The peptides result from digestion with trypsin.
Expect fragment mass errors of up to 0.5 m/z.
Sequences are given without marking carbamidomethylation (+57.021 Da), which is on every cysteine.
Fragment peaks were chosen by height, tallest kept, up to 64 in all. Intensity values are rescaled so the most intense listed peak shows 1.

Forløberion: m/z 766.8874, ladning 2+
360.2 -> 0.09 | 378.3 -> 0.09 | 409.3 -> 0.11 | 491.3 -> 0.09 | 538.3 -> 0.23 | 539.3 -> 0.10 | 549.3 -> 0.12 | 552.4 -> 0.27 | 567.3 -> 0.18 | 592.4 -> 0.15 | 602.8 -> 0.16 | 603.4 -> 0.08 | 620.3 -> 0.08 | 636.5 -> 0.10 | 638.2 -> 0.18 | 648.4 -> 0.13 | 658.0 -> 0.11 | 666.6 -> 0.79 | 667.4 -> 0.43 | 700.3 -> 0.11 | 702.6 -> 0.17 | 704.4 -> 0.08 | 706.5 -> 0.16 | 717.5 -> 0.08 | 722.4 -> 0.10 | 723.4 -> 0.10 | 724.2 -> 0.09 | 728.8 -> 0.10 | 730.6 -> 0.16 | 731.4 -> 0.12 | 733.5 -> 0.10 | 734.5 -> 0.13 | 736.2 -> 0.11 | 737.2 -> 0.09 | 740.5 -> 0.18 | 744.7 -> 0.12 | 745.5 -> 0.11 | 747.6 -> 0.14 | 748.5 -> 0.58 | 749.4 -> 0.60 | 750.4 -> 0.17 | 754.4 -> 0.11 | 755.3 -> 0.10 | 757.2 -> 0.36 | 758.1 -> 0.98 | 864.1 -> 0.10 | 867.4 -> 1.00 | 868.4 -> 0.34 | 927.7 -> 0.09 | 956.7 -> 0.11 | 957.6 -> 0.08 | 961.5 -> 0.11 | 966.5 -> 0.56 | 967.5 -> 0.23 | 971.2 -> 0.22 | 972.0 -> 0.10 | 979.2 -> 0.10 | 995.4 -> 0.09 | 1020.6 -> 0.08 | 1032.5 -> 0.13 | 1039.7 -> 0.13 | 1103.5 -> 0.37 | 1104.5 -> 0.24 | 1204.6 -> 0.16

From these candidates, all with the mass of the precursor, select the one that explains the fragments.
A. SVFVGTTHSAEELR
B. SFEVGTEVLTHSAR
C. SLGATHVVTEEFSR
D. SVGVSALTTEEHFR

Candidate C: SLGATHVVTEEFSR. Matched b and y ions: 2 for A, 2 for B, 14 for C and 5 for D.

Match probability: 99%
Annotation: 867.4 = y7; 758.1 = prec-H2O++; 966.5 = y8; 1103.5 = y9; 868.4 = y7 isotope; 552.4 = y9++; 1104.5 = y9 isotope; 967.5 = y8 isotope; 538.3 = y4; 567.3 = b6; 1204.6 = y10; 602.8 = y10++; 648.4 = b7-H2O; 549.3 = b6-H2O; 409.3 = y3